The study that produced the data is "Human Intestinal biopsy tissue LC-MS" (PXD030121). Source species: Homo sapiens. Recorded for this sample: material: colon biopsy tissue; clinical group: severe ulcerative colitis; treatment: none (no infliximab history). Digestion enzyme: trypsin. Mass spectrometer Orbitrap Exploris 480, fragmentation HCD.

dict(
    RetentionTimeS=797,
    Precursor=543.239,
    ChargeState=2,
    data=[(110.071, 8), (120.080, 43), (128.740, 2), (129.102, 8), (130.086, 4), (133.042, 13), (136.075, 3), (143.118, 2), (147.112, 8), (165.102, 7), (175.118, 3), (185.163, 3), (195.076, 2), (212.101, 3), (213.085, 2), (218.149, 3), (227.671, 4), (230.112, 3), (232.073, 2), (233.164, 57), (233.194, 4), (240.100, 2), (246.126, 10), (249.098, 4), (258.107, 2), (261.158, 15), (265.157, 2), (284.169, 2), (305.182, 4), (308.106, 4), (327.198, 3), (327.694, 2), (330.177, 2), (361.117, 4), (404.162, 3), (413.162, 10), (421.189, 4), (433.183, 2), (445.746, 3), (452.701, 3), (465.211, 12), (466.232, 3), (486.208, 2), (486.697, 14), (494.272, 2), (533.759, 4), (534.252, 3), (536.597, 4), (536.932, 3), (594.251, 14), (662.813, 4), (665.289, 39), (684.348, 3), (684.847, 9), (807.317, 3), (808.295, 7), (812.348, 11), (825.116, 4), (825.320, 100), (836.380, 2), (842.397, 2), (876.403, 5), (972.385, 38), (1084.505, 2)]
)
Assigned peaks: {"imm F": 120.080, "y1-H2O": 129.102, "y1-NH3": 130.086, "imm C(cam)": 133.042, "y1": 147.112, "y2": 218.149, "internal C(cam)A": 232.073, "a2": 233.164, "b2": 261.158, "y3": 305.182, "internal FC(cam)": 308.106, "internal C(cam)AE": 361.117, "y7-H2O++": 404.162, "y7++": 413.162, "b3": 421.189, "y4": 465.211, "y8++": 486.697, "y5": 594.251, "y6": 665.289, "y7-H2O": 807.317, "y7-NH3": 808.295, "y7": 825.320, "y8": 972.385}
Sequence: IFC(cam)AEC(cam)SAK
ID confidence: very high
Other contenders: none
Modifications: carbamidomethylation on C3 and carbamidomethylation on C6; Theoretical neutral mass: 1084.4682 Da; Intensity explained: 74%; Cleavages seen: 8 of 8; Precursor neutral mass: 1084.463 Da; Residues whose order the peaks leave open: none